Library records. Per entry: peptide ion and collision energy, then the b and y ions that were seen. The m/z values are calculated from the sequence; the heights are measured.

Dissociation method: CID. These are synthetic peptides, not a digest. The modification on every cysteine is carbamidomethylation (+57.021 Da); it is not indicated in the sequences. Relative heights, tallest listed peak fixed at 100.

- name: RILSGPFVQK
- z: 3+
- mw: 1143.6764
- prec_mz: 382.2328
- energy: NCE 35
m/z  intensité [%]  attribution
138.089  1  y2^2
147.113  18  y1
192.142  3  b3^2
235.658  4  b4^2
261.158  5  y4^2
264.169  3  b5^2
270.192  9  b2
275.171  8  y2
309.684  100  y5^2
312.695  15  b6^2
338.195  34  y6^2
374.240  24  y3
381.711  1  y7^2
383.277  2  b3
386.229  2  b7^2
435.763  36  b8^2
438.253  1  y8^2
470.309  18  b4
494.795  4  y9^2
499.793  37  b9^2
521.308  26  y4
527.330  62  b5
618.361  19  y5
624.383  1  b6
675.382  5  y6
762.414  2  y7
771.451  3  b7
870.520  1  b8
//

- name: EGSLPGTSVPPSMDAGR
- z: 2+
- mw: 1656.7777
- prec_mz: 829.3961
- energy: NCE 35
m/z  intensité [%]  attribution
274.103  1  b3
303.178  11  y3
387.187  3  b4
415.695  1  y8^2
418.204  2  y4
465.229  1  y9^2
484.240  1  b5
541.262  1  b6
549.245  2  y5
559.269  1  y11^2
587.780  1  y12^2
636.277  100  y6
636.306  100  y13^2
642.309  3  b7
692.848  10  y14^2
729.341  4  b8
733.330  8  y7
736.364  1  y15^2
828.410  1  b9
830.383  1  y8
925.463  2  b10
929.451  12  y9
1016.483  15  y10
1022.515  1  b11
1109.547  1  b12
1117.531  4  y11
1174.552  4  y12
1240.588  2  b13
1271.605  41  y13
1355.615  2  b14
1384.689  1  y14
1426.652  1  b15
1483.673  1  b16
//

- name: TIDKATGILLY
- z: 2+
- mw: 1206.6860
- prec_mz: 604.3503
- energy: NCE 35
m/z  intensité [%]  attribution
182.081  5  y1
215.139  8  b2
295.165  19  y2
330.166  2  b3
400.729  1  b8^2
408.249  31  y3
457.271  45  b9^2
458.261  8  b4
497.284  1  y9^2
513.813  100  b10^2
521.333  2  y4
529.298  6  b5
553.826  1  y10^2
578.355  7  y5
630.346  15  b6
679.403  5  y6
687.367  3  b7
750.440  2  y7
800.451  72  b8
878.535  2  y8
913.535  71  b9
993.562  28  y9
1026.619  26  b10
1106.646  1  y10
//

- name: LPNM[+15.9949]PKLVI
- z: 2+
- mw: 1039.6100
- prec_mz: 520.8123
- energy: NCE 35
m/z  intensité [%]  attribution
211.144  4  b2
231.170  10  y2
285.205  2  y5^2
325.187  2  b3
344.254  1  y3
349.189  3  b6^2
405.731  10  b7^2
415.744  7  y7^2
455.265  100  b8^2
464.270  97  y8^2
472.222  23  b4
472.349  23  y4
569.275  20  b5
569.402  20  y5
697.370  20  b6
716.438  4  y6
810.454  19  b7
830.480  12  y7
909.523  33  b8
927.533  5  y8
//

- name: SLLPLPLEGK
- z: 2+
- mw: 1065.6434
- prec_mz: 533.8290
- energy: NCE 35
m/z  intensité [%]  attribution
201.123  19  b2
204.134  1  y2
272.160  1  y5^2
314.207  32  b3
333.177  1  y3
377.229  13  y7^2
411.260  1  b4
433.771  35  y8^2
446.261  1  y4
490.313  1  y9^2
524.344  15  b5
543.314  4  y5
621.397  1  b6
656.398  1  y6
734.481  1  b7
753.451  100  y7
863.524  1  b8
866.535  12  y8
920.545  1  b9
//

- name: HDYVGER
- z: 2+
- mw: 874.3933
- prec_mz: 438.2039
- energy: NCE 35
m/z  intensité [%]  attribution
175.119  33  y1
253.093  56  b2
258.116  7  b4^2
286.627  3  b5^2
304.162  5  y2
312.161  2  y5^2
351.148  4  b6^2
361.183  21  y3
369.674  4  y6^2
416.156  56  b3
460.251  18  y4
515.225  16  b4
572.246  7  b5
623.315  100  y5
701.289  30  b6
738.342  81  y6
//